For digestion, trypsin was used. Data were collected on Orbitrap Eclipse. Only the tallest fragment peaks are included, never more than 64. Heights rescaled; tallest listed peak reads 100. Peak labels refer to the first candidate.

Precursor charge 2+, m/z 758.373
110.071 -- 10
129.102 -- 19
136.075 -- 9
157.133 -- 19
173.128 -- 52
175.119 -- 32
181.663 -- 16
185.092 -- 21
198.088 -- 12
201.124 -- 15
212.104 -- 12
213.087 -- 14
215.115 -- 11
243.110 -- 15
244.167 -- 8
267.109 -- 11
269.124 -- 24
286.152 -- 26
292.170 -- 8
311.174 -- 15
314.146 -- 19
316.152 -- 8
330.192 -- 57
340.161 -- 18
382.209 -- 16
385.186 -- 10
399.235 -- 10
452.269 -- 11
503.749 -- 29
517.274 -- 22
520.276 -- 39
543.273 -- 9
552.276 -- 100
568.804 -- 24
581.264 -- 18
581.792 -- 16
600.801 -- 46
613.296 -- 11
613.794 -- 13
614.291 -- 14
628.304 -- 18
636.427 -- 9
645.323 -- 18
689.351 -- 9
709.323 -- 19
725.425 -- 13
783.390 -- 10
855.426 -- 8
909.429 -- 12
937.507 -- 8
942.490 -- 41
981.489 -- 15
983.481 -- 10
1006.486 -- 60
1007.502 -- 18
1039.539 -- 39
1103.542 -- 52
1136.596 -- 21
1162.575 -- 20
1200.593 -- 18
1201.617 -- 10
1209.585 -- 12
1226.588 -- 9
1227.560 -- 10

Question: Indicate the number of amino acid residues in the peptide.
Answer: Length: 14 residues.

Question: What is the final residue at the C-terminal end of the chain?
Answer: Lysine (K).

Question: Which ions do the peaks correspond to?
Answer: y10^2 at 552.276 | y9 at 1006.486 | y10 at 1103.542 | a2 at 173.128 | y11^2 at 600.801 | y9-64 at 942.490 | y10-64 at 1039.539 | y10-64^2 at 520.276 | y9^2 at 503.749 | y11-64^2 at 568.804 | y11-64 at 1136.596 | y1-18 at 129.102 | y6 at 709.323 | y11 at 1200.593 | y5 at 581.264 | y6-64 at 645.323 | b2 at 201.124 | y8 at 909.429 | y10-18^2 at 543.273 | b3 at 316.152

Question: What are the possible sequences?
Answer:
  SIDPPPSIQASM[Oxidation]EK | 0.99
Probably co-isolated: AGGGAALGGGGMGMPM[Oxidation]GAAHQGQGGAK [z=3] - b4 at 243.110 | b5 at 314.146 | b6 at 385.186 | y6 at 517.274 | y11 at 981.489